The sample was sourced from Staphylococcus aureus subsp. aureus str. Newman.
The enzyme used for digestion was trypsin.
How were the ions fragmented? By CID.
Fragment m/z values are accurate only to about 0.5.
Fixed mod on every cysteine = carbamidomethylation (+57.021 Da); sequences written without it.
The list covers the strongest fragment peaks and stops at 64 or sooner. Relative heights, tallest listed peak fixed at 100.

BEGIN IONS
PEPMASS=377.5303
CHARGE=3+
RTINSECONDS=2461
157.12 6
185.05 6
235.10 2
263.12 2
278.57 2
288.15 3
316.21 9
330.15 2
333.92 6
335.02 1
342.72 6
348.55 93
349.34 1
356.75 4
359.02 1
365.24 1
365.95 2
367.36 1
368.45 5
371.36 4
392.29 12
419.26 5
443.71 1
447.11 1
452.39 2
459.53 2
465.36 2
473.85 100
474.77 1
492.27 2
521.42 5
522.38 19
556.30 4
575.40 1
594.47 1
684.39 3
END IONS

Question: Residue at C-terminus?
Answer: R, arginine.

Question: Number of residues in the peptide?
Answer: 9 amino acid residues.

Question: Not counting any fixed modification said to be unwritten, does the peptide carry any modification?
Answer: No modifications to list.

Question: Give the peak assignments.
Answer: 419.26 = y3; 556.30 = y4; 684.39 = y5; 342.72 = y5^2+; 392.29 = y6^2+; 473.85 = y7^2+; 316.21 = y7^3+; 522.38 = y8^2+; 348.55 = y8^3+; 185.05 = b2; 356.75 = b6^2+; 330.15 = b3-H2O

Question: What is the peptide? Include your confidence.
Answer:
- SPYVQHMLR [99%]

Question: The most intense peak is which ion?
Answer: The m/z 473.85 peak is y7^2+, meaning the last 7 residues (YVQHMLR), charge 2+.

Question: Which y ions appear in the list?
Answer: y3, y4, y5, y6, y7 and y8.